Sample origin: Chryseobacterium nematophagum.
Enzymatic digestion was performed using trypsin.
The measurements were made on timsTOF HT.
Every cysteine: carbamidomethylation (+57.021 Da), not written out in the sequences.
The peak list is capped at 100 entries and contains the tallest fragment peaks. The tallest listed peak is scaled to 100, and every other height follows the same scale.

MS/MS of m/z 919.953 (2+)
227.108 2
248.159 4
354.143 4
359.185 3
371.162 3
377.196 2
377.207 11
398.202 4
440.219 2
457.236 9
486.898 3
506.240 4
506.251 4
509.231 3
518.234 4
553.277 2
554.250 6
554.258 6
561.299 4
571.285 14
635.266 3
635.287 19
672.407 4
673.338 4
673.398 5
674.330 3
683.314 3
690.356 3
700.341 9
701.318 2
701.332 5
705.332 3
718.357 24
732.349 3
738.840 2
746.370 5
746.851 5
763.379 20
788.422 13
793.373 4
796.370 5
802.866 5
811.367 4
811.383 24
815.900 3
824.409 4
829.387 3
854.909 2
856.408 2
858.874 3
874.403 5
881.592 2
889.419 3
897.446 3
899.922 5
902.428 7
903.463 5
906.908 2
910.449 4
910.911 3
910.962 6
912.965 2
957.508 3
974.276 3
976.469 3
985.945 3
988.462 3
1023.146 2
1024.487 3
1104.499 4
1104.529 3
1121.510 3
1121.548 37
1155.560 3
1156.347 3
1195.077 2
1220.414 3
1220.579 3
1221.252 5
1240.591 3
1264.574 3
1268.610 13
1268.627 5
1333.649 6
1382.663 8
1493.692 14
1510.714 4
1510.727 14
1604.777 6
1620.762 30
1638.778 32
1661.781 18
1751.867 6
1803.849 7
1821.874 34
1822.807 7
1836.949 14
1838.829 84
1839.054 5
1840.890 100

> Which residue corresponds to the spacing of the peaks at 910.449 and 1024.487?
The gap comes to 114.038. The residue that fits is asparagine (N), residue mass 114.043.

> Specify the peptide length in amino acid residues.
The peptide is 15 residues long.

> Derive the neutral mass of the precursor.
1837.891 Da = 2 × (m/z − 1.00728).

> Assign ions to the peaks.
248.16 → y2 +TK
377.21 → y3 +E
506.24 → y4 +E
635.29 → y5 +Q(deam)
763.38 → y6 +K
910.45 → y7 +F
1024.49 → y8 +N
1121.55 → y9 +P
1268.61 → y10 +F
1382.66 → y11 +N
1510.71 → y12 +Q
1638.78 → y13 +Q
1751.87 → y14 +L
457.24 → b4
571.29 → b5 +N
718.36 → b6 +F
1333.65 → b11
796.37 → b13++ +EE
746.37 → y6-NH3
1104.53 → y9-NH3
683.31 → y11-NH3++
1493.69 → y12-NH3
746.85 → y12-H2O++
1620.76 → y13-H2O
811.38 → y13-NH3++
440.22 → b4-NH3
553.28 → b5-H2O
554.26 → b5-NH3
700.34 → b6-H2O
701.33 → b6-NH3
690.36 → a6
910.96 → prec-H2O++
518.23 → internal-QQNF

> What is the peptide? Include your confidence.
1. SLQQNFPNFKQ(deam)EETK, probability 0.99

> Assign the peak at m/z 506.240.
At m/z 506.240: y4, corresponding to the last 4 residues (EETK), charge 1+.

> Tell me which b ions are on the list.
b4, b5, b6, b11 and b13.

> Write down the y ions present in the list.
y2, y3, y4, y5, y6, y7, y8, y9, y10, y11, y12, y13 and y14.